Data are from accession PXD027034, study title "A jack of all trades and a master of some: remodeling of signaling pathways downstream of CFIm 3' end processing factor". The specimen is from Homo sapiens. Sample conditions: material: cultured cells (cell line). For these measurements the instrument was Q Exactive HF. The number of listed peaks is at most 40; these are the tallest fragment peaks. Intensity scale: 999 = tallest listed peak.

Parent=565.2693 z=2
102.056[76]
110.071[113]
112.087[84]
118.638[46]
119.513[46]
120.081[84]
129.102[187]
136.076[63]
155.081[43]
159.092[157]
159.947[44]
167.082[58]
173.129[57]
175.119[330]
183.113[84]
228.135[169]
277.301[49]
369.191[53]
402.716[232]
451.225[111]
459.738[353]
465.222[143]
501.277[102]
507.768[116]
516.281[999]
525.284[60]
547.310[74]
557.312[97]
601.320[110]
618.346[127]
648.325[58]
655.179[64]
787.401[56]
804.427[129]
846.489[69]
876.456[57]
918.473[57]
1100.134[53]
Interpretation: INWAS[Phospho]FRR, secure
Share of listed intensity explained: 58%; From protein: Coiled-coil domain-containing protein 8 (CCDC8, Q9H0W5); Protein positions: 269-276; Species: Homo sapiens; Precursor neutral mass: 1128.524 Da
Peak annotations: 112.087 -> imm R-NH3 | 120.081 -> imm F | 159.092 -> imm W | 175.119 -> y1 | 228.135 -> b2 | 402.716 -> y6-H3PO4^2 | 459.738 -> y7-H3PO4^2 | 516.281 -> precursor-H3PO4^2 | 547.310 -> y4-H3PO4 | 618.346 -> y5-H3PO4 | 804.427 -> y6-H3PO4 | 918.473 -> y7-H3PO4